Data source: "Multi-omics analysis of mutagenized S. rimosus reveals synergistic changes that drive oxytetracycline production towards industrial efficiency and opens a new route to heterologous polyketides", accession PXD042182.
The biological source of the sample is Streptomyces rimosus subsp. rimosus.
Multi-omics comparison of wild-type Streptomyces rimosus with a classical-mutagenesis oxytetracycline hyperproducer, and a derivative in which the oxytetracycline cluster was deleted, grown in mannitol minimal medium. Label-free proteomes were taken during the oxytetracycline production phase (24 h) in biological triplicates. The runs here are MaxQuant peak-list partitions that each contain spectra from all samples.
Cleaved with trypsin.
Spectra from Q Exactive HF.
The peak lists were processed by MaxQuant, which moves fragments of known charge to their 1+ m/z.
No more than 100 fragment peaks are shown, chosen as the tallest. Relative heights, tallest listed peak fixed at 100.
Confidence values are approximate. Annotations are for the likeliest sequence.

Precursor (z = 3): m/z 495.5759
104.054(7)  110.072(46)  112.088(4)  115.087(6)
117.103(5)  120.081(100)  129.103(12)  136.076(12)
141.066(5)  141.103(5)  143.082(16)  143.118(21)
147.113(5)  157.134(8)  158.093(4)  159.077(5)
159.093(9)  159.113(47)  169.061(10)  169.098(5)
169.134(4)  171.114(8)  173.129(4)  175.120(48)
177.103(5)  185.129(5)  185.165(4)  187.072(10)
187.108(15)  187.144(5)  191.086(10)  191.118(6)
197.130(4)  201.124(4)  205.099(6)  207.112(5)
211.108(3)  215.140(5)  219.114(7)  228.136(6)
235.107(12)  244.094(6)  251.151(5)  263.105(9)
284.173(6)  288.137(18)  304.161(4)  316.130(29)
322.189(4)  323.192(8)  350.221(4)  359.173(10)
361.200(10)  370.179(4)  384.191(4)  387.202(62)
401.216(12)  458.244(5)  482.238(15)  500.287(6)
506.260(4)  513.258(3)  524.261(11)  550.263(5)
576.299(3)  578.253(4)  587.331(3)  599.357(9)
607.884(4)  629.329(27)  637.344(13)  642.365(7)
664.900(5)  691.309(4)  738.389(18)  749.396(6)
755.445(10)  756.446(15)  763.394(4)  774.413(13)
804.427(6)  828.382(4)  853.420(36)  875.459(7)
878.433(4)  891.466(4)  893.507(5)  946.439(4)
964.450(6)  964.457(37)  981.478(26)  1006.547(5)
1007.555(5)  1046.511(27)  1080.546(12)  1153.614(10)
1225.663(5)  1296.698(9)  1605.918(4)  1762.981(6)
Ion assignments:
m/z 175.120: y1
m/z 387.202: y3
m/z 524.261: y4
m/z 637.344: y5
m/z 738.389: y6
m/z 853.420: y7
m/z 981.478: y8
m/z 1080.546: y9
m/z 576.299: y10 2+
m/z 187.072: b2
m/z 158.093: y1-NH3
m/z 964.450: y8-NH3
m/z 482.238: y8-H2O 2+
m/z 169.061: b2-H2O
m/z 316.130: b3-H2O
m/z 159.077: a2
m/z 143.118: AV-CO internal
m/z 171.114: AV internal
m/z 177.103: GF-CO internal
m/z 187.144: TL-CO internal
m/z 191.118: FA-CO internal
m/z 197.130: TL-H2O internal
m/z 205.099: GF internal
m/z 215.140: TL internal
m/z 219.114: FA internal
m/z 228.136: VQ internal
m/z 244.094: QD internal
m/z 251.151: LH internal
m/z 110.072: immonium H
m/z 112.088: immonium R-NH3
m/z 120.081: immonium F
Likeliest peptide: EGFAVQDTLHPDR
Reliability: very strong
Competing matches: none close
Matched intensity: 48%
Bonds covered: 10 of 12
Neutral mass: 1483.706 Da